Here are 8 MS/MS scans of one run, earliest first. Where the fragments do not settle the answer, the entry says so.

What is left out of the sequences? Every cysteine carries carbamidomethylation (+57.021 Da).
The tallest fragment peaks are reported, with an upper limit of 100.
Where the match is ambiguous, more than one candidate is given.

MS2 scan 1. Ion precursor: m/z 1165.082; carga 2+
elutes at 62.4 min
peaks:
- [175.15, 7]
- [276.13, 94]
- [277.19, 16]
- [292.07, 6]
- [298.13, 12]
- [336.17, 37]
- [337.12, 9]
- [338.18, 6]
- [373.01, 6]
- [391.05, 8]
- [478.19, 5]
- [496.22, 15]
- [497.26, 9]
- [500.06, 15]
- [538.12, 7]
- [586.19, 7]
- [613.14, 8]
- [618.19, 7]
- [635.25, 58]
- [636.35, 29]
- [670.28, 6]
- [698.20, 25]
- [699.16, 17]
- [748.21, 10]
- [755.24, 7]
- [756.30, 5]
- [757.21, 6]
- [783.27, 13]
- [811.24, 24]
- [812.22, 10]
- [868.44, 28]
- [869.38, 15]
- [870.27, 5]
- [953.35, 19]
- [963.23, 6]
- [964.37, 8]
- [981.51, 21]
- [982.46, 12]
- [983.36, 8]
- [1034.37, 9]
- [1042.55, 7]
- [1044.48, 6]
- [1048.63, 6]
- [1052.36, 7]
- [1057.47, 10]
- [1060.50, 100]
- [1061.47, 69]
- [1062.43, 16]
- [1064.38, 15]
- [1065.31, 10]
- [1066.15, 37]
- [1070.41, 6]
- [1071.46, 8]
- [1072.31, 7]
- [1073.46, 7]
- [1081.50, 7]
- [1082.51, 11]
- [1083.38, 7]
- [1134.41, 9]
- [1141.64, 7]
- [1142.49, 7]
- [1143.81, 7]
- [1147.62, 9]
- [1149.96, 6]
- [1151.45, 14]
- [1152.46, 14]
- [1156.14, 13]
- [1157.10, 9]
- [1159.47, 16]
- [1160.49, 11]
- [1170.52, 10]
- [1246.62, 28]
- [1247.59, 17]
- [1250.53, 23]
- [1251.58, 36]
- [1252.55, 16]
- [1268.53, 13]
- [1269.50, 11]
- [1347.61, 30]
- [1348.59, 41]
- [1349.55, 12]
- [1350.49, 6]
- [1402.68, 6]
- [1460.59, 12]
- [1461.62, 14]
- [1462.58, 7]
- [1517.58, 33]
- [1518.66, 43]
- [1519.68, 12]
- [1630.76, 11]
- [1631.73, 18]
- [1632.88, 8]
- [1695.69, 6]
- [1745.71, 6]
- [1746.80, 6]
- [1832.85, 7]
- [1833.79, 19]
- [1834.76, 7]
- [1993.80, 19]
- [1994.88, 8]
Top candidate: VVHCSDLGLTSVPTN[+0.9840]IPFDTR
Estimated confidence: 0.65
Precursor neutral mass: 2328.149 Da
Peak assignments:
175.15  y1 +R
276.13  y2 +T
391.05  y3 +D
538.12  y4 +F
635.25  y5 +P
748.21  y6 +I
964.37  y8 +TN[+0.9840]
1061.47  y9 +P
1160.49  y10 +V
1247.59  y11 +S
1348.59  y12 +T
1461.62  y13 +L
1518.66  y14 +G
1631.73  y15 +L
1833.79  y17 +SD
1993.80  y18 +C
1066.15  y19++ +H
336.17  b3 +VVH
496.22  b4 +C
698.20  b6 +SD
811.24  b7 +L
868.44  b8 +G
981.51  b9 +L
1082.51  b10 +T
1268.53  b12 +SV
618.19  y5-NH3
1044.48  y9-NH3
1142.49  y10-H2O
478.19  b4-H2O
1064.38  b10-H2O
1151.45  b11-H2O
1250.53  b12-H2O
1347.61  b13-H2O
670.28  a6
783.27  a7
953.35  a9
1156.14  p-H2O++
636.35  y5 isotope
812.22  b7 isotope
869.38  b8 isotope
982.46  b9 isotope
1062.43  y9 isotope
1065.31  b10-H2O isotope
1083.38  b10 isotope
1269.50  b12 isotope
1349.55  y12 isotope
1462.58  y13 isotope
1519.68  y14 isotope
1632.88  y15 isotope
1834.76  y17 isotope
1994.88  y18 isotope

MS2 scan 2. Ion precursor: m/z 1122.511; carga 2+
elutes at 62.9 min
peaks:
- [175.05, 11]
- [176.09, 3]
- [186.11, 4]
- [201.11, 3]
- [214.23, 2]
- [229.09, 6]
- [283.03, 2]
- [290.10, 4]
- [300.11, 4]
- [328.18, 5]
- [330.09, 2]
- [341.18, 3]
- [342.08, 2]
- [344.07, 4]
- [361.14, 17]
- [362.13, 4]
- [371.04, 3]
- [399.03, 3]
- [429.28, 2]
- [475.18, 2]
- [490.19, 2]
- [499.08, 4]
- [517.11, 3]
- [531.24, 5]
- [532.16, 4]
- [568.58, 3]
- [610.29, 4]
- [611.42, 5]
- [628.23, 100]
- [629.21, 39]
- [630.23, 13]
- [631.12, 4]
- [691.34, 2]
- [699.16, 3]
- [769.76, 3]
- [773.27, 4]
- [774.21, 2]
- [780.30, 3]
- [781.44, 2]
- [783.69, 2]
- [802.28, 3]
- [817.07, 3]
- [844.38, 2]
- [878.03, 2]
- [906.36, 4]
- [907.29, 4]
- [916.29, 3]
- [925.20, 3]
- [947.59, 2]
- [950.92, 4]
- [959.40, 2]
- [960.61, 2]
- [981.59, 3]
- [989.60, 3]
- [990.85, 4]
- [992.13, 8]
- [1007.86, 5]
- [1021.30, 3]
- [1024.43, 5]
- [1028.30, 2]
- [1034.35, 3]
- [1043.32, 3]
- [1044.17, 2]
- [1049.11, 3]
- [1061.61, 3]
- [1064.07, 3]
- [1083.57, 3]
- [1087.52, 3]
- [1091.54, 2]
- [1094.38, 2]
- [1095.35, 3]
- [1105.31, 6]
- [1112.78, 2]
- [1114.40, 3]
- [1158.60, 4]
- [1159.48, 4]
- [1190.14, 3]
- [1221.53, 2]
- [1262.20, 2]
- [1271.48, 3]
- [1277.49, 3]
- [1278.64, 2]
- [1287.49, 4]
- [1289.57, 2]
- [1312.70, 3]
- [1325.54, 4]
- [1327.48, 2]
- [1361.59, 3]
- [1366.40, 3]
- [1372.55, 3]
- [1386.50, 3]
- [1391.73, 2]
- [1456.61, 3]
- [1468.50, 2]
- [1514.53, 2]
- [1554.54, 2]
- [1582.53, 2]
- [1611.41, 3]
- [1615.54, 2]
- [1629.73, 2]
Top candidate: EVNAVDSEHEKNVMNDAWR selected as M+1
Estimated confidence: 0.95
Modified residues: none | Intensity explained: 41% | Precursor neutral mass: 2243.007 Da (M+1 peak) | Stretches of unproven order: E1-V2, N3-D6, S7-E8, H9-M14, N15-A17
Peak assignments:
175.05  y1 +R
361.14  y2 +W
229.09  b2 +EV
628.23  b6
844.38  b8 +SE
1582.53  b14
344.07  y2-NH3
610.29  b6-H2O
1221.53  b11-NH3
201.11  a2
362.13  y2 isotope
629.21  b6 isotope

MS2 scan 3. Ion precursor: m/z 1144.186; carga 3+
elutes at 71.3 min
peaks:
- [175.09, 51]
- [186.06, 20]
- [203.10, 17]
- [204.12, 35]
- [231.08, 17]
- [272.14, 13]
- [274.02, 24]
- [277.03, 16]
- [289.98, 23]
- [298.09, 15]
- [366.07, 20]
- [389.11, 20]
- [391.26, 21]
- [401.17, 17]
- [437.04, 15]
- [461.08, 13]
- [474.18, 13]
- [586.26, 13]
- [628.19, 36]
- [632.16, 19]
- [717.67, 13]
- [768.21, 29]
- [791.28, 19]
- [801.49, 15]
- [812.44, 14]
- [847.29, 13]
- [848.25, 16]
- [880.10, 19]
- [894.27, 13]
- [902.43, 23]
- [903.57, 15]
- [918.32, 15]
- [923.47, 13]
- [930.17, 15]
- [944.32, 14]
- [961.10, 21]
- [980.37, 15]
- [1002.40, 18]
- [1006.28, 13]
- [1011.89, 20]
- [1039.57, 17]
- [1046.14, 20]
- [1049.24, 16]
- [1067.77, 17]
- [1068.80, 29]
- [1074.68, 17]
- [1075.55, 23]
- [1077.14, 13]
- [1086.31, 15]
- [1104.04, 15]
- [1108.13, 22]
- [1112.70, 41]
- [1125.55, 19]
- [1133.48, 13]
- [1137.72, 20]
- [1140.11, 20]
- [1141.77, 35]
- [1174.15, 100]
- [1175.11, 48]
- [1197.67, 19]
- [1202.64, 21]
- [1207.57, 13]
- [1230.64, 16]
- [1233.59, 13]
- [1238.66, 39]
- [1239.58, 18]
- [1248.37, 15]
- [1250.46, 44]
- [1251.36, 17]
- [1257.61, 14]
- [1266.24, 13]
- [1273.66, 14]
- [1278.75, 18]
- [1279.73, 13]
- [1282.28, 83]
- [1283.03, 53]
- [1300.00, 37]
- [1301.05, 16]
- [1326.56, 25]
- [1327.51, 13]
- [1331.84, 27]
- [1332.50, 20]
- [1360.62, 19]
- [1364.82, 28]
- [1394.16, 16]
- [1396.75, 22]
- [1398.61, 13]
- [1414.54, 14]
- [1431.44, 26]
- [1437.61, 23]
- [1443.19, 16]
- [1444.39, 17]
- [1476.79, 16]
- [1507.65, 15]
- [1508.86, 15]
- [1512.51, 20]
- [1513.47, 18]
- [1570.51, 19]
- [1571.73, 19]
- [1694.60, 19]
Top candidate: AMFECEVSEPDITVQWM[+15.9949]KDDQELQITDR selected as M+1
Estimated confidence: 0.99
Modified residues: oxidation on M17 | Intensity explained: 27% | Precursor neutral mass: 3429.536 Da (M+1 peak) | Stretches of unproven order: A1-M2, F3-E6, D11-I12, V14-W16, K18-D20, E22-L23, Q24-I25
Peak assignments:
175.09  y1 +R
289.98  y2 +D
391.26  y3 +T
632.16  y5 +QI
1002.40  y8 +QEL
1360.62  y11 +KDD
1507.65  y12 +M[+15.9949]
961.10  y15++ +VQW
1011.89  y16++ +T
1125.55  y18++ +DI
1174.15  y19++ +P
1238.66  y20++ +E
1282.28  y21++ +S
1331.84  y22++ +V
203.10  b2 +AM
768.21  b6
1278.75  b21++
1570.51  b26++
272.14  y2-H2O
461.08  b4-H2O

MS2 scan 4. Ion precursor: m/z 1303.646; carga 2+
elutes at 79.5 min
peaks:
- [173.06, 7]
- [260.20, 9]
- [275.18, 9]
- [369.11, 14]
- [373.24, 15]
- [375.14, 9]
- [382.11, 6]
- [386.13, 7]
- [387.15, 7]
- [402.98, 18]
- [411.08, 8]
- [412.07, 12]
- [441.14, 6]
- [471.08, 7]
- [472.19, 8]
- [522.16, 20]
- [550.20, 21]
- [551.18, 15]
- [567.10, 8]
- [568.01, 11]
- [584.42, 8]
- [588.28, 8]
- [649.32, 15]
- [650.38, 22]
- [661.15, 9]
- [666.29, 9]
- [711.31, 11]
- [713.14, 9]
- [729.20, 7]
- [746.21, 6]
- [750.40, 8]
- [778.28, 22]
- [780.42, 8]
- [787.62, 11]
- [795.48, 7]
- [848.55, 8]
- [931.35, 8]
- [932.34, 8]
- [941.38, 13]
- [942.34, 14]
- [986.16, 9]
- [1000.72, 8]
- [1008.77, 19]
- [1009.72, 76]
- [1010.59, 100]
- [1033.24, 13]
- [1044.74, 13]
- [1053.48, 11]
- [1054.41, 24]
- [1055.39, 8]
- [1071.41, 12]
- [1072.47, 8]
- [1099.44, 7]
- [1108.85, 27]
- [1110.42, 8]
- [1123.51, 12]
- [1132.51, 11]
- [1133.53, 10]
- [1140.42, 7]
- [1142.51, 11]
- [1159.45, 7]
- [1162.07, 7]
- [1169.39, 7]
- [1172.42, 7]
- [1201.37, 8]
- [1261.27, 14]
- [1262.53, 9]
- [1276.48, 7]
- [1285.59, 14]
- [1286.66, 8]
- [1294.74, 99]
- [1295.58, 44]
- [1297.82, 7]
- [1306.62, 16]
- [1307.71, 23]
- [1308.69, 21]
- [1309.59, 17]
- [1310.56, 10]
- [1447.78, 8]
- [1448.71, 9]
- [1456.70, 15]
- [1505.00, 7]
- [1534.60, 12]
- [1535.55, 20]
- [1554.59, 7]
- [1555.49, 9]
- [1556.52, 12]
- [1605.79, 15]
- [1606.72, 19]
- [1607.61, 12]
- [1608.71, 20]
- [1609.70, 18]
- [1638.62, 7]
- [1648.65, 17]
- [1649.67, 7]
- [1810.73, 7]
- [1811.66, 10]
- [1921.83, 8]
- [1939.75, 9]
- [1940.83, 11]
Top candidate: QGPHFVEYLSWEVTGECNVLLK selected as M+1
Estimated confidence: 0.95
Modified residues: only the fixed ones | Intensity explained: 31% | Precursor neutral mass: 2605.277 Da (M+1 peak) | Stretches of unproven order: Q1-P3, H4-F5, Y8-L9, W11-E12, V13-T14, G15-E16, L21-K22
Peak assignments:
260.20  y2 +LK
373.24  y3 +L
472.19  y4 +V
746.21  y6 +CN
932.34  y8 +GE
1132.51  y10 +VT
1447.78  y12 +WE
1534.60  y13 +S
1810.73  y15 +YL
1939.75  y16 +E
1162.07  y19++ +HFV
567.10  b5
666.29  b6 +V
795.48  b7 +E
1071.41  b9 +YL
1010.59  b17++
402.98  b4-NH3
550.20  b5-NH3
649.32  b6-NH3
778.28  b7-NH3
941.38  b8-NH3
1053.48  b9-H2O
1054.41  b9-NH3
1140.42  b10-H2O
1456.70  b12-NH3
1554.59  b13-H2O
1055.39  b9-NH3 isotope
1072.47  b9 isotope
1448.71  y12 isotope
1811.66  y15 isotope
1940.83  y16 isotope

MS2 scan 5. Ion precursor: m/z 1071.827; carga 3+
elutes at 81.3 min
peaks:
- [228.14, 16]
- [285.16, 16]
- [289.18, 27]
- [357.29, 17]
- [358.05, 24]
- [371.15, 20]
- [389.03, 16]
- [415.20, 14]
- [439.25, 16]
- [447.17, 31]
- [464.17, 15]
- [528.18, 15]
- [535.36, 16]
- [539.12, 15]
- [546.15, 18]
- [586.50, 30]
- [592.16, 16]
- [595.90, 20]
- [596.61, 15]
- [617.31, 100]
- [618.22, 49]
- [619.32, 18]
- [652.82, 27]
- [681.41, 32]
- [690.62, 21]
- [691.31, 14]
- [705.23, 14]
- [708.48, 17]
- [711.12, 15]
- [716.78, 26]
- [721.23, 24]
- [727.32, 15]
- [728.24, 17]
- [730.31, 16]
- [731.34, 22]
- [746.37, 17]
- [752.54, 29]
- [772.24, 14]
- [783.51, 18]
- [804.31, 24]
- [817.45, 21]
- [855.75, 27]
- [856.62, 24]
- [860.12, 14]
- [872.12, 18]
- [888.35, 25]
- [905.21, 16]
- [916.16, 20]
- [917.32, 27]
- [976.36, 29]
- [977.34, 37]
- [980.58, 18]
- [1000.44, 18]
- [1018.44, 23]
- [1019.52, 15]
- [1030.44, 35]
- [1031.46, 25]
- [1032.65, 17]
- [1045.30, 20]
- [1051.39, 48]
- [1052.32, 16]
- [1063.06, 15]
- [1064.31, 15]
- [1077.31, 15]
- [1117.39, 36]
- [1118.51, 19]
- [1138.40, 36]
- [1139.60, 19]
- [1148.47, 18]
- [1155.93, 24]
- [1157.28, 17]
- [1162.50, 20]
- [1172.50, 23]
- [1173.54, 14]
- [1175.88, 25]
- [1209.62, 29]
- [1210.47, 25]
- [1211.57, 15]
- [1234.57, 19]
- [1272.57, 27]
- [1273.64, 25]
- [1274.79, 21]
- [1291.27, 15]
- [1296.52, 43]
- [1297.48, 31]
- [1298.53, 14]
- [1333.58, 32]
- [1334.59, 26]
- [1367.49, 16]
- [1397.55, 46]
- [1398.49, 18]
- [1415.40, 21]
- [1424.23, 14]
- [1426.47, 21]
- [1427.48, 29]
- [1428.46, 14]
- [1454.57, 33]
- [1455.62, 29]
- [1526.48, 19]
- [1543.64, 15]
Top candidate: HGFESGDFVSFSEVQGMVELNGNQPMEIK selected as M+1
Estimated confidence: 0.65
Other possibilities: HGFESGDFVSFSEVQGMVELNGNQ[+0.9840]PMEIK (confidence 0.05)
Precursor neutral mass: 3212.459 Da (M+1 peak)
Peak assignments, taking the likeliest candidate:
617.31  y5
1030.44  y9
1272.57  y11 +EL
730.31  b7
439.25  b8++ +F
976.36  b9 +V
1426.47  b13
855.75  b16++ +VQG
1234.57  b23++
371.15  y3-H2O
727.32  y6-H2O
618.22  y5 isotope
1031.46  y9 isotope
1273.64  y11 isotope

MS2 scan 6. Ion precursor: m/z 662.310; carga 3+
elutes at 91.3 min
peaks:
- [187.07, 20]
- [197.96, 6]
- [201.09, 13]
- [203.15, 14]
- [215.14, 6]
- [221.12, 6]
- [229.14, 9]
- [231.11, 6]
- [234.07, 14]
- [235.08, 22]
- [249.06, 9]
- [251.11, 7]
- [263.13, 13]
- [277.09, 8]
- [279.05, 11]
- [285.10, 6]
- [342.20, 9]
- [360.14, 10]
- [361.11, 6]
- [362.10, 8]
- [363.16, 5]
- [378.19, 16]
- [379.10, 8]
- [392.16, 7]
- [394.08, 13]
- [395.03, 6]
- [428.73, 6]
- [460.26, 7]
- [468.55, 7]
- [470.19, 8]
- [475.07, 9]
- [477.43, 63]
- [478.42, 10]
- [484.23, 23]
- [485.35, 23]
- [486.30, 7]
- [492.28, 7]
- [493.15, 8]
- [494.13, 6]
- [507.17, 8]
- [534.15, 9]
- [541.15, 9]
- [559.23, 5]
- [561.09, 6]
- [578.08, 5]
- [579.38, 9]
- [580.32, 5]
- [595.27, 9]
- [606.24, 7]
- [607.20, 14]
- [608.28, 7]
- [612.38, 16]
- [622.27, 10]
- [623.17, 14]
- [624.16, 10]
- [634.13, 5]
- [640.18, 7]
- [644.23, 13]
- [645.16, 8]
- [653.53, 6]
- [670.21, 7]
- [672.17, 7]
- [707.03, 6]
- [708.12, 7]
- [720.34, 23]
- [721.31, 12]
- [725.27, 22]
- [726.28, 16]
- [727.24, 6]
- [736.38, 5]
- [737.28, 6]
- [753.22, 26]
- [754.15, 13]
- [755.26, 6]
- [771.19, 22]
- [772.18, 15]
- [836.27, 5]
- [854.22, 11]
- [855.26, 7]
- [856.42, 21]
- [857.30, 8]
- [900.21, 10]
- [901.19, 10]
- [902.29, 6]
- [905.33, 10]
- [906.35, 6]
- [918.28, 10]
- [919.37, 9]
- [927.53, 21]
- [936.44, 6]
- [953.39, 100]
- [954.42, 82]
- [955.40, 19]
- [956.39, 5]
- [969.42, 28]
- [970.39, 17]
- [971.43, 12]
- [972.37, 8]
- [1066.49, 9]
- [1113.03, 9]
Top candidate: MM[+15.9949]DFETFLPMLQHISK selected as M+1
Estimated confidence: 0.30
Precursor neutral mass: 1983.908 Da (M+1 peak)
Peak assignments:
234.07  y2 +SK
484.23  y4 +HI
612.38  y5 +Q
725.27  y6 +L
856.42  y7 +M
428.73  y7++
953.39  y8 +P
477.43  y8++
1066.49  y9 +L
607.20  y10++ +F
279.05  b2 +MM[+15.9949]
394.08  b3 +D
541.15  b4 +F
670.21  b5 +E
771.19  b6 +T
918.28  b7 +F
595.27  y5-NH3
936.44  y8-NH3
753.22  b6-H2O
507.17  b8-H2O++
251.11  a2
754.15  b6-H2O isotope
857.30  y7 isotope

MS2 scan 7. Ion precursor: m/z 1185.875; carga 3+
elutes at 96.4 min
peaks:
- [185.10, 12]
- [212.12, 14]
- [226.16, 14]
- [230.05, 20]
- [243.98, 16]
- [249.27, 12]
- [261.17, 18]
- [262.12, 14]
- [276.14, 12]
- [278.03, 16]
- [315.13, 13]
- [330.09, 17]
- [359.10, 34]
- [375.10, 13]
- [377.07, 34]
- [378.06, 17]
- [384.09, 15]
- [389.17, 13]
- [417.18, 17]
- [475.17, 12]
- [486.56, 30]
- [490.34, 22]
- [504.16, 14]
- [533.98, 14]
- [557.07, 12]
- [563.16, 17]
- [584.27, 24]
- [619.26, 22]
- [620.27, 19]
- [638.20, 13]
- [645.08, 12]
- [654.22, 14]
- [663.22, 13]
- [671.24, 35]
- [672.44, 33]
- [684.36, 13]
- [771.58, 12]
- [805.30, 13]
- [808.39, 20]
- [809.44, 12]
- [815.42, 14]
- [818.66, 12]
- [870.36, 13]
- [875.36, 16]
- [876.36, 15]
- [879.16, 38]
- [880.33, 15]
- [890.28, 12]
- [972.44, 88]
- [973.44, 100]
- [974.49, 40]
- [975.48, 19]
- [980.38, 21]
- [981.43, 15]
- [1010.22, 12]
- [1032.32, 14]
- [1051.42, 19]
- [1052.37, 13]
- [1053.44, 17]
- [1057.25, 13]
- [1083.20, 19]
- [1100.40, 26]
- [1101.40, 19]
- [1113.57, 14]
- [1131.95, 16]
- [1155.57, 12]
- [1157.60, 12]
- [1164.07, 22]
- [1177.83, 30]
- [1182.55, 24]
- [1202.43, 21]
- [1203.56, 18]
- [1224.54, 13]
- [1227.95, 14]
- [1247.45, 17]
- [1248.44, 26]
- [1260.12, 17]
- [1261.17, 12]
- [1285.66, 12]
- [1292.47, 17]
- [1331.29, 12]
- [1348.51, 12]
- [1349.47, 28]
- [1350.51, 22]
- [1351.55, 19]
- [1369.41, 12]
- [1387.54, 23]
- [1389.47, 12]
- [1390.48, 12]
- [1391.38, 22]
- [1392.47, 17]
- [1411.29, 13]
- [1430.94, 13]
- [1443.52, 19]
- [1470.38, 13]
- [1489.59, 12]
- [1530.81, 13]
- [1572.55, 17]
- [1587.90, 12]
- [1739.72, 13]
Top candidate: DNFLEVPNLSDSLCEDEEVTFQPGFSPQPSR selected as M+2
Estimated confidence: 0.90
Other possibilities: DNFLEVPN[+0.9840]LSDSLCEDEEVTFQPGFSPQPSR selected as M+1 (confidence 0.10)
Modified residues: only the fixed ones | Intensity explained: 22% | Precursor neutral mass: 3554.603 Da (M+2 peak) | Stretches of unproven order: D1-N2, L4-E5, V6-P7, N8-D11, S12-V19, T20-F21, G24-F25, P27-Q28, S30-R31
Peak assignments, taking the likeliest candidate:
262.12  y2 +SR
359.10  y3 +P
584.27  y5 +PQ
671.24  y6 +S
875.36  y8 +GF
972.44  y9 +P
1100.40  y10 +Q
1348.51  y12 +TF
1155.57  y20++
230.05  b2 +DN
377.07  b3 +F
619.26  b5 +LE
815.42  b7 +VP
1227.95  b21++
980.38  b17-H2O++
1247.45  y11 or y22-H2O++
1101.40  y10 isotope

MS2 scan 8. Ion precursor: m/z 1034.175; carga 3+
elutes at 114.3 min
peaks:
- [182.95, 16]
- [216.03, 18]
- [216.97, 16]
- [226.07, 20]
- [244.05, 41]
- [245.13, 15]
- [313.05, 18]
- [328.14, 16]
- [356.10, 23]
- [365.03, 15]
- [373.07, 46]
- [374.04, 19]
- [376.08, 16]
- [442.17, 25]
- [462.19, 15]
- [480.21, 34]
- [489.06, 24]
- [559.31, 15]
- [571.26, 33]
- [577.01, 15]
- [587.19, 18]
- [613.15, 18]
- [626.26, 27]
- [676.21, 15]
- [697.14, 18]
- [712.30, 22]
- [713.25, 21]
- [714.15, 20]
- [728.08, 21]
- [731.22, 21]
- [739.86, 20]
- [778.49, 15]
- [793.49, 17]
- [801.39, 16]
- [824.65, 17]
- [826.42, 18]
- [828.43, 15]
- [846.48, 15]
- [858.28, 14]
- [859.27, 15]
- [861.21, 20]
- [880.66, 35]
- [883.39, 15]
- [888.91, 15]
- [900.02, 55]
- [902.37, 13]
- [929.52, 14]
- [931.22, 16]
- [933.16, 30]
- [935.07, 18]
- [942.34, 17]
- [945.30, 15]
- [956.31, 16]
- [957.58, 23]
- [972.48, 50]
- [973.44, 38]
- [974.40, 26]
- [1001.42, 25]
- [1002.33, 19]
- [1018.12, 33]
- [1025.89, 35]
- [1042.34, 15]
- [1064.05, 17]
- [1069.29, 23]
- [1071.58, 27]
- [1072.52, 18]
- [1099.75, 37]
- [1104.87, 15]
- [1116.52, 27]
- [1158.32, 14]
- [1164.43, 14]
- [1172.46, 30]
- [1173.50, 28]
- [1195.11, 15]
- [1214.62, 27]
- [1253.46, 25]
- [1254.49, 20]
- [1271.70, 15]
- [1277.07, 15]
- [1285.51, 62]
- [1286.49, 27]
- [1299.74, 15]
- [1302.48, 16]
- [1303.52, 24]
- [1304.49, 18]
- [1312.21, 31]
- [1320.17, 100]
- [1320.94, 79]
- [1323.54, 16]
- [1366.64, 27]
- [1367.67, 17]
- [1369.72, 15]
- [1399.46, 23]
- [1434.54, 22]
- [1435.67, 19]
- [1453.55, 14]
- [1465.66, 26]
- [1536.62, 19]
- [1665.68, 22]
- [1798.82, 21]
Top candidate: not identified
Precursor neutral mass: 3099.503 Da

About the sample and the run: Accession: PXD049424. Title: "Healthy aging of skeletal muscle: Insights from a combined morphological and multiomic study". Taxon: Homo sapiens. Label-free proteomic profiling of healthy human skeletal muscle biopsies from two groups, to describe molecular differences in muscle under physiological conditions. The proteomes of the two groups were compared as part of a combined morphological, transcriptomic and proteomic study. Conditions of this sample: material: skeletal muscle biopsy; clinical group: healthy (no neuromuscular disorder); extract: whole tissue protein lysate, tryptic digest. Proteins were digested with trypsin. Data were collected with HCD fragmentation on Orbitrap Fusion Lumos. Fragments were measured at unit resolution, so match them within 0.5 m/z.